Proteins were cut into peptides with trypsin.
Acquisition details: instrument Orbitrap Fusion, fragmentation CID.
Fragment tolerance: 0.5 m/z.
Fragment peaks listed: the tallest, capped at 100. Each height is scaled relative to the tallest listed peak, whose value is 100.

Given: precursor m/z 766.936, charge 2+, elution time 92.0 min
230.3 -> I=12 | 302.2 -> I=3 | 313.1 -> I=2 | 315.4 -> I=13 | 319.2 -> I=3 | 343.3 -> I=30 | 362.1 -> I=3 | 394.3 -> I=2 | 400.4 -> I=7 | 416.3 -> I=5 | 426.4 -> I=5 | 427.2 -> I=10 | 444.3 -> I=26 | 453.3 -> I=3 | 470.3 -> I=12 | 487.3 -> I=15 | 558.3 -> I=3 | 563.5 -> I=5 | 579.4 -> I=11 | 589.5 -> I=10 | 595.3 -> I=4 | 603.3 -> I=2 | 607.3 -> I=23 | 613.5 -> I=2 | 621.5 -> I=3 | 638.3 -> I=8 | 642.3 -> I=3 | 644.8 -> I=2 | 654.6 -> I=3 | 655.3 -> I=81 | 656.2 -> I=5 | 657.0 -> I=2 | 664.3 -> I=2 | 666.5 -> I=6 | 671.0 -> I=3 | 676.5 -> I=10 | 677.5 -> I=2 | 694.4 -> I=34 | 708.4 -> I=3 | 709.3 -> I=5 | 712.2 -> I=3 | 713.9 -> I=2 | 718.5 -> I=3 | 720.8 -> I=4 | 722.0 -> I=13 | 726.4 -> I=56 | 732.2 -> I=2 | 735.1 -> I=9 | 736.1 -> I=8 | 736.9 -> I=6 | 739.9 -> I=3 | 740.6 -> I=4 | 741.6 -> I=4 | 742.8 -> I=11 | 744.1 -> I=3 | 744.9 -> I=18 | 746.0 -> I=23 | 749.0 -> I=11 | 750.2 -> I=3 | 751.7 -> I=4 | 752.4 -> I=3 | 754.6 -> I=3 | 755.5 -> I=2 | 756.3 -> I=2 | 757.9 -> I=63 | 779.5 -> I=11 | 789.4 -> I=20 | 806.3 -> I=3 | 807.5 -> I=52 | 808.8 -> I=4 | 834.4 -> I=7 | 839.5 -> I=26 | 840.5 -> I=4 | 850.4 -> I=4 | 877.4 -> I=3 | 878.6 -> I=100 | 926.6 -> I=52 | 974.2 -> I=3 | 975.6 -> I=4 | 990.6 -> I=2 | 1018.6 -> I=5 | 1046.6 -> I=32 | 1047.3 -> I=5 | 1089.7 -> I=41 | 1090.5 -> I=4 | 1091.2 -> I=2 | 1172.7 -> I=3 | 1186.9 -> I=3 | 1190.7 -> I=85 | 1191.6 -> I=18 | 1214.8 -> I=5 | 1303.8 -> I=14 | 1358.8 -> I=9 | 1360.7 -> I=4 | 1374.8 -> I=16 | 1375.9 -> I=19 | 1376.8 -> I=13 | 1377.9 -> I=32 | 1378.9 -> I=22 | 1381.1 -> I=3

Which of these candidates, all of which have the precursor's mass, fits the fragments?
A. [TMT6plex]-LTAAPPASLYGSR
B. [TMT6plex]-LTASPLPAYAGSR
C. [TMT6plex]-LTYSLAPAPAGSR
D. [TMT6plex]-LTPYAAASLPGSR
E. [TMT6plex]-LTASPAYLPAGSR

[TMT6plex]-LTYSLAPAPAGSR, choice C. Matched b and y ions stand at 10 for A, 10 for B, 19 for C, 9 for D and 11 for E.

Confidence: confident
Identified fragments: 319.2: y3, 487.3: y5, 558.3: y6, 655.3: y7, 726.4: y8, 839.5: y9, 926.6: y10, 1089.7: y11, 1190.7: y12, 343.3: b1, 444.3: b2, 607.3: b3, 694.4: b4, 807.5: b5, 878.6: b6, 975.6: b7, 1046.6: b8, 1214.8: b10, 1358.8: b12, 302.2: y3-NH3, 470.3: y5-NH3, 638.3: y7-NH3, 708.4: y8-H2O, 709.3: y8-NH3, 1172.7: y12-H2O, 426.4: b2-H2O, 589.5: b3-H2O, 676.5: b4-H2O, 789.4: b5-H2O, 315.4: a1, 416.3: a2, 579.4: a3, 666.5: a4, 779.5: a5, 1018.6: a8, 757.9: p-H2O++, 656.2: y7 isotope, 677.5: b4-H2O isotope, 840.5: y9 isotope, 1090.5: y11 isotope, 1191.6: y12 isotope